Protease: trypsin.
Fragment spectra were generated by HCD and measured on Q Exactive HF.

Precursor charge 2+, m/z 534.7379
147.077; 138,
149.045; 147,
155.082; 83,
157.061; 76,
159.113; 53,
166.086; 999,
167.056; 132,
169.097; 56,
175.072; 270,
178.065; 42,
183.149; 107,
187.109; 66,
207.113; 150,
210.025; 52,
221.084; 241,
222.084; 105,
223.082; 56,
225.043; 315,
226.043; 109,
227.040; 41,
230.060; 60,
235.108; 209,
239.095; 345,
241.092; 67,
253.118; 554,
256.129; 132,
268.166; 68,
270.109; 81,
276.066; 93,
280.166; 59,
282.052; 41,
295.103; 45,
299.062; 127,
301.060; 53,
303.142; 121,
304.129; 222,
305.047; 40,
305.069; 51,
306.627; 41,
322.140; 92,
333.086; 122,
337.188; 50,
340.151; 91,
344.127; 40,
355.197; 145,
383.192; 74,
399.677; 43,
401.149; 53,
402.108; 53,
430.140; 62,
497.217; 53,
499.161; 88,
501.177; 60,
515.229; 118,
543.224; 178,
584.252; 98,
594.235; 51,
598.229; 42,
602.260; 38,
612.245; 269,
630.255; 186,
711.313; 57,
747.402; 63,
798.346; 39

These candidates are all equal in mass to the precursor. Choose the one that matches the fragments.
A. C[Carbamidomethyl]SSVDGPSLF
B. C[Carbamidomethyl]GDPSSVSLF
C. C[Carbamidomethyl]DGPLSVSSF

Final answer: C, C[Carbamidomethyl]DGPLSVSSF. b and y ions that find a matching peak: 1 for A, 3 for B and 8 for C.

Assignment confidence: firm, 99%
Annotated peaks: 166.086 y1, 235.108 y2-H2O, 253.118 y2, 268.166 int GPL, 270.109 int DGP, 276.066 b2, 322.140 y3-H2O, 333.086 b3, 340.151 y3, 355.197 int GPLS, 383.192 int DGPL, 430.140 b4, 515.229 a5, 543.224 b5, 602.260 a6, 612.245 b6-H2O, 630.255 b6, 711.313 b7-H2O, 798.346 b8-H2O